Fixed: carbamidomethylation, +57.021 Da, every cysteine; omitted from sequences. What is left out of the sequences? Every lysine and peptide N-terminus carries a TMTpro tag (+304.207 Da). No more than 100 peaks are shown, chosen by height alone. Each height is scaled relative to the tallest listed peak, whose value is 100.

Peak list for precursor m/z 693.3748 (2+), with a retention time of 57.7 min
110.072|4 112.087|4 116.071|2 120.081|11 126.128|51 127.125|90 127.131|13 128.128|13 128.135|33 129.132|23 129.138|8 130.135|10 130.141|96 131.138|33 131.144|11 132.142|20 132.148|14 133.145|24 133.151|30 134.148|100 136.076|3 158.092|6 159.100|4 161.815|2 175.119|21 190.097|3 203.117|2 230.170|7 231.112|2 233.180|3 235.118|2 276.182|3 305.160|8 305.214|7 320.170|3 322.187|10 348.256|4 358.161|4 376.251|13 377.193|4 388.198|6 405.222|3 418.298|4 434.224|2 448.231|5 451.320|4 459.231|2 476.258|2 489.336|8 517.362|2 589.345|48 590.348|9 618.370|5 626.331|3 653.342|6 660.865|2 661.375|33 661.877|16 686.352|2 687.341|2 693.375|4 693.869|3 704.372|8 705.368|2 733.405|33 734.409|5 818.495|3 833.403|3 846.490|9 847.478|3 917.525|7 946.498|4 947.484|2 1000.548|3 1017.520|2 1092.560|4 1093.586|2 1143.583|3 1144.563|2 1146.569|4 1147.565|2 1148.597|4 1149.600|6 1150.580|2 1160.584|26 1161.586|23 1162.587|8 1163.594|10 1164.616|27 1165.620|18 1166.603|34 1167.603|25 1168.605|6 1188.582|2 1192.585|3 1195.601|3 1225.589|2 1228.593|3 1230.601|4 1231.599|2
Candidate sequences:
1) ALEDLAM[+15.9949]FR (90%)
2) ALEDIAM[+15.9949]FR (10%)
I/L variants: identical fragment masses.
Elemental formula: C55[13C]7H101N13[15N]2O18S; Calculated monoisotopic mass: 1384.7345 Da; Error: +0.4 ppm; Cleavages seen: 7 of 8; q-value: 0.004; Neutral mass: 1384.735 Da; Termini: one end was not made by the enzyme
Identified fragments under the best match:
175.119 y1+
322.187 y2+
653.342 y5+
376.251 b1+
489.336 b2+
733.405 b4+
846.490 b5+
917.525 b6+
158.092 y1-NH3+
305.160 y2-NH3+
405.222 y3-CH4SO+
476.258 y4-CH4SO+
589.345 y5-CH4SO+
704.372 y6-CH4SO+
946.498 y8-CH4SO+
348.256 a1+
818.495 a5+
661.375 p-CH4SO++
693.375 p++
358.161 int(LED)
112.087 imm(R-NH3)
120.081 imm(F)
305.214 cleaved tag
126.128 tag reporter
127.125 tag reporter
127.131 tag reporter
128.128 tag reporter
128.135 tag reporter
129.132 tag reporter
129.138 tag reporter
130.135 tag reporter
130.141 tag reporter
131.138 tag reporter
131.144 tag reporter
132.142 tag reporter
132.148 tag reporter
133.145 tag reporter
133.151 tag reporter
134.148 tag reporter
590.348 y5-CH4SO+ 13C
661.877 p-CH4SO++ 13C
734.409 b4+ 13C

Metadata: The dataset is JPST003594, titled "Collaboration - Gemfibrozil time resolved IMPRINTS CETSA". Material from Homo sapiens was analysed. Sample details: strain: PC3; fraction: 12. Protein cleavage by trypsin. The spectra come from Q Exactive, and fragmentation was by HCD.